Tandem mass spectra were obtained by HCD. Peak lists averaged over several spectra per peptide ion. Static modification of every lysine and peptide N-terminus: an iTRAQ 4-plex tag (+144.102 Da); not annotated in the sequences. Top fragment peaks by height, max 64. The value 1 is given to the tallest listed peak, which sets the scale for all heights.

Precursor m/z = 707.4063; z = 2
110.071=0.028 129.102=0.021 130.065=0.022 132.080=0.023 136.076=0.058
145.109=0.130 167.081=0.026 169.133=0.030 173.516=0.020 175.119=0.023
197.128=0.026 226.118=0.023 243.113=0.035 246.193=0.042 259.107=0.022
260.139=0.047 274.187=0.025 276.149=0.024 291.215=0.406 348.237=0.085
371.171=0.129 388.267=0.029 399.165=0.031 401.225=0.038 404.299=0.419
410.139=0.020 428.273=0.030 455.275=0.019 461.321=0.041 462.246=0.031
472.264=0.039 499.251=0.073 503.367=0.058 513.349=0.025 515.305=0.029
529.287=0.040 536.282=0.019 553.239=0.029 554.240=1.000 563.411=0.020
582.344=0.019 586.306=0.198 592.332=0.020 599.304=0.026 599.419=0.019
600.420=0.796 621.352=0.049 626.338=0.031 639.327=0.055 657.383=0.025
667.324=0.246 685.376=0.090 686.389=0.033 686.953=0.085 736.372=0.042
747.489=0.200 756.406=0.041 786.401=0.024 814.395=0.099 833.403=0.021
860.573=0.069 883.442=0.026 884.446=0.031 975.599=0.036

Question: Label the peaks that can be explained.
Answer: 136.08 is Imm-Y | 145.11 is intact tag | 169.13 is PV-CO internal | 197.13 is PV internal | 274.19 is y1-NH3 | 276.15 is b1 | 291.22 is y1 | 404.30 is y2 | 503.37 is y3 | 554.24 is b3 | 600.42 is y4 | 639.33 is a4 | 667.32 is b4 | 747.49 is y5 | 786.40 is a5 | 814.40 is b5 | 860.57 is y6 | 975.60 is y7

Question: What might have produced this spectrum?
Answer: MYDIFPVLK
Estimated confidence: confident, 99%

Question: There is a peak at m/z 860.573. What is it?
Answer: mz=860.573; ion=y6; description=the last 6 residues (IFPVLK), charge 1+

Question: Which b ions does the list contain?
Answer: b1, b3, b4 and b5.